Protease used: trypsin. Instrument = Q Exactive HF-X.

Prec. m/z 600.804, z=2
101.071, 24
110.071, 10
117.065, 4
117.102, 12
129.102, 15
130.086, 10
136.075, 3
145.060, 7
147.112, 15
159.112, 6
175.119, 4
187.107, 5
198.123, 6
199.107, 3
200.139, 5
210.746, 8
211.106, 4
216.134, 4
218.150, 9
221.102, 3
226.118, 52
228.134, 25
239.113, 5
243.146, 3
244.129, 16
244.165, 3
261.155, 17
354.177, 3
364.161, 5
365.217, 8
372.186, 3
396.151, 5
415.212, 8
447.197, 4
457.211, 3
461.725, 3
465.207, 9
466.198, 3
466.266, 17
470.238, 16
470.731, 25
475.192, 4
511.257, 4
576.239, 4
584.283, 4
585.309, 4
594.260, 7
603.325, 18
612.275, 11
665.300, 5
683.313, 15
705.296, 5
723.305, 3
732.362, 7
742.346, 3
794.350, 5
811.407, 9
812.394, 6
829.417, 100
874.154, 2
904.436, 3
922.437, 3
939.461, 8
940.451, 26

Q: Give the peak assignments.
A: 101.071 -> Q immonium; 110.071 -> H immonium; 117.065 -> a2; 129.102 -> y1-18; 130.086 -> y1-17; 145.060 -> b2; 147.112 -> y1; 159.112 -> internal SV-28; 187.107 -> internal SV; 200.139 -> y2-18; 216.134 -> a3; 218.150 -> y2; 221.102 -> internal HT-18; 226.118 -> b3-18; 228.134 -> internal VQ; 239.113 -> internal HT; 244.129 -> b3; 354.177 -> b4-18; 364.161 -> internal PEH; 365.217 -> y3; 372.186 -> b4; 415.212 -> y7^2; 465.207 -> internal PEHT; 466.266 -> y4; 470.238 -> y8-18^2; 470.731 -> y8-17^2; 585.309 -> y5-18; 603.325 -> y5; 612.275 -> internal PEHTF; 683.313 -> internal PEHTFA; 732.362 -> y6; 811.407 -> y7-18; 812.394 -> y7-17; 829.417 -> y7; 939.461 -> y8-18; 940.451 -> y8-17

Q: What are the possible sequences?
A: GSVQPEHTFAK
Probability: 0.99

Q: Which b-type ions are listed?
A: b2, b3 and b4.

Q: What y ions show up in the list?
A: y1, y2, y3, y4, y5, y6 and y7.

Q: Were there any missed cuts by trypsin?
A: Zero.

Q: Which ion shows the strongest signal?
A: m/z 829.417 is identified as y7, representing the last 7 residues (PEHTFAK), charge 1+.